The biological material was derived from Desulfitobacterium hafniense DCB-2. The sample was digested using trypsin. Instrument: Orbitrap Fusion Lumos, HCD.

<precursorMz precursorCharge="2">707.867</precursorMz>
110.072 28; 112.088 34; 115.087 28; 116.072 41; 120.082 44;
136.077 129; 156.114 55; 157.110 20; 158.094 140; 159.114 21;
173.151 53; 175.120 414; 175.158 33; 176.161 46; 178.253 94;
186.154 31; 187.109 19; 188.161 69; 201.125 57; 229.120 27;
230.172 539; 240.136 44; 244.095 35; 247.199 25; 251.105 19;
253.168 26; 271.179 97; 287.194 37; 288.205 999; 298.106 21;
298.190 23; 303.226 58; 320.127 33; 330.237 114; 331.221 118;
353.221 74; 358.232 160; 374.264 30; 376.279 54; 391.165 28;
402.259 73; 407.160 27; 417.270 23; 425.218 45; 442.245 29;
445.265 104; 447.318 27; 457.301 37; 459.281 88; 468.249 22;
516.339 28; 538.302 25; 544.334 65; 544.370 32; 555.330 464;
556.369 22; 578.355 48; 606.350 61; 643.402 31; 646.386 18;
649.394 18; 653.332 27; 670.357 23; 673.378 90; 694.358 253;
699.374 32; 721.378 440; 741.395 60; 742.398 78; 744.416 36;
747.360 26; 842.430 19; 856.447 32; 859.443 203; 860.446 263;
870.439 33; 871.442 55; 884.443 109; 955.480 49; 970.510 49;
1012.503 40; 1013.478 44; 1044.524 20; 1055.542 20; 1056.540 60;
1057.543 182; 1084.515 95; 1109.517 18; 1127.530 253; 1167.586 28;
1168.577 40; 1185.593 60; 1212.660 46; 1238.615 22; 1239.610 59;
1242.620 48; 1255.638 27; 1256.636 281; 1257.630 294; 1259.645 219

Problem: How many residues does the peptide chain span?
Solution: It has 11 residues.

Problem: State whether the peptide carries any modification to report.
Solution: Affirmative: a TMT 6/10/11-plex tag on the N-terminus.

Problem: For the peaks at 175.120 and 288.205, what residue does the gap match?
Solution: Difference 113.085, in line with leucine or isoleucine (L/I) (residue mass 113.084).

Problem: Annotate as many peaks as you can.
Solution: Imm-R-NH3 (112.088); Imm-F (120.082); Imm-Y (136.077); y1-H2O (157.110); y1-NH3 (158.094); y1 (175.120); int(DL-CO) (201.125); int(DL) (229.120); intact tag (230.172); int(AGD) (244.095); y2-NH3 (271.179); y2 (288.205); a1 (303.226); int(GFD) (320.127); b1 (331.221); a2 (374.264); int(AGFD) (391.165); b2 (402.259); int(DYAG) (407.160); y4-H2O (442.245); b3 (459.281); a4 (578.355); b4 (606.350); y6 (694.358); b5 (721.378); a6 (856.447); b6 (884.443); b7 (955.480); b8 (1012.503); y9 (1013.478); y10 (1084.515); b9-H2O (1109.517); b9 (1127.530)

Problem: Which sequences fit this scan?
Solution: [TMT6plex]-TAGFDYAGDLR
Match probability: 99%
Lower-ranked matches: none found

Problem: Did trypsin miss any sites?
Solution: The peptide contains none.

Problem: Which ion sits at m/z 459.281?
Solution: The ion observed at m/z 459.281 is b3. It represents the first 3 residues (TAG), charge 1+.